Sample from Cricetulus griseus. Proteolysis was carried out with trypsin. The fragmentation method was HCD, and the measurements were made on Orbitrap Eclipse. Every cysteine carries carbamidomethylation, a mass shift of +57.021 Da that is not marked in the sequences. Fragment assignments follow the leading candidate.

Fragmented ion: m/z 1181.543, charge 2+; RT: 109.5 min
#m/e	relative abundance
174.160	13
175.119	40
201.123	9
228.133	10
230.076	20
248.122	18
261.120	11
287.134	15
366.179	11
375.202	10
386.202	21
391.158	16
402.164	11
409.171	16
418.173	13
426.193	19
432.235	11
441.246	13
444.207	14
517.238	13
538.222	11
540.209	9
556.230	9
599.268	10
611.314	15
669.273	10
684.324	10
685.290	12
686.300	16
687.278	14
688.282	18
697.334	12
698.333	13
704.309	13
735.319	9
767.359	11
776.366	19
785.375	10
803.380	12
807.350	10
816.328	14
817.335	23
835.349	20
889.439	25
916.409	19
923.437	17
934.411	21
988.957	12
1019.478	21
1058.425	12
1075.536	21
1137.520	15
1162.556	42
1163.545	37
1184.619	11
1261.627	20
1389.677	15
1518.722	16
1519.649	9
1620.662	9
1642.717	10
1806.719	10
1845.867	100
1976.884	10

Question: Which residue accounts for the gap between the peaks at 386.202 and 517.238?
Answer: The separation is 131.036, consistent with methionine (M) at residue mass 131.040.

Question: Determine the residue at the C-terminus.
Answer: Arginine, i.e. R.

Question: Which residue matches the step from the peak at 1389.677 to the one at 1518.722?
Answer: For a gap of 129.045, the match is glutamate (E), with residue mass 129.043.

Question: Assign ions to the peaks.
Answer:
| m/z | ion |
|---|---|
| 175.119 | y1 |
| 432.235 | y3 |
| 776.366 | y6 |
| 889.439 | y7 |
| 1075.536 | y8 |
| 1162.556 | y9 |
| 1261.627 | y10 |
| 1389.677 | y11 |
| 1518.722 | y12 |
| 1845.867 | y15 |
| 923.437 | y15²⁺ |
| 1976.884 | y16 |
| 988.957 | y16²⁺ |
| 201.123 | b2 |
| 386.202 | b4 |
| 517.238 | b5 |
| 697.334 | b7-H2O |
| 287.134 | TGQ internal |
| 418.173 | TGQM internal |
| 444.207 | EQVS internal |

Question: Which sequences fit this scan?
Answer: VTGQMPTEEQVSWLSQEWAR
ID confidence: 0.90
Competing matches: none

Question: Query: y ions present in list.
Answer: y1, y3, y6, y7, y8, y9, y10, y11, y12, y15 and y16.